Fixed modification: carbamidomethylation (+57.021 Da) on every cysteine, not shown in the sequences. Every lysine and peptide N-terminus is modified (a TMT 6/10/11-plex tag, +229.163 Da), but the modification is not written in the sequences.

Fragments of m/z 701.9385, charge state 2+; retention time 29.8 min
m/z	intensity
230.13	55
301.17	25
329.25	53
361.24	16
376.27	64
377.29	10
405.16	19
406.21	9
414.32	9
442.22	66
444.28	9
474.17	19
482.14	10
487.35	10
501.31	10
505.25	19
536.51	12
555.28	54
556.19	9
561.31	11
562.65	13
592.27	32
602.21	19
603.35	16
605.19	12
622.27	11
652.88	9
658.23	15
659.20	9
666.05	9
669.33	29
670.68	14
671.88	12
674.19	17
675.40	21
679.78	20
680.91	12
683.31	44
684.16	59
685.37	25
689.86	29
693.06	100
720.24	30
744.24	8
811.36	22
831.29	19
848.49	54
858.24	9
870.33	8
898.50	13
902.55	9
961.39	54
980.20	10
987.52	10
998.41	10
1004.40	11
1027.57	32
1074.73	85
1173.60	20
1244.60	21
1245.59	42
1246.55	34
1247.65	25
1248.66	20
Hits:
  VLLQQSEK [99%]
Modified residues: only the fixed ones
Chemical formula: C57[13C]8H113N13[15N]2O18
Calculated mass: 1401.8597 Da
Precursor mass error: +1.9 ppm
Explained intensity: 51%
Bonds covered: 7 of 7
Annotation:
| m/z | ion |
|---|---|
| 301.17 | a1 |
| 329.25 | b1 |
| 376.27 | y1 |
| 377.29 | y1 M+1 |
| 414.32 | a2 |
| 442.22 | b2 |
| 505.25 | y2 |
| 555.28 | b3 |
| 556.19 | b3 M+1 |
| 592.27 | y3 |
| 683.31 | b4 |
| 693.06 | precursor-H2O²⁺ |
| 720.24 | y4 |
| 811.36 | b5 |
| 831.29 | y5-NH3 |
| 848.49 | y5 |
| 898.50 | b6 |
| 961.39 | y6 |
| 1027.57 | b7 |
| 1074.73 | y7 |

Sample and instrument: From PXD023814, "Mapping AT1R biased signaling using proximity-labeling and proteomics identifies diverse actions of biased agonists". Species sampled: Homo sapiens. Sample details: material: cells (streptavidin-enriched proximity-labeled proteins); genotype: doxycycline-inducible AT1R-APEX overexpression; extract: biotin-streptavidin enrichment; method: TMT multiplexed labeling, Orbitrap. Protease used: trypsin. Fragmentation was done with CID. Fragment masses are of low resolution, good to about 0.5 m/z.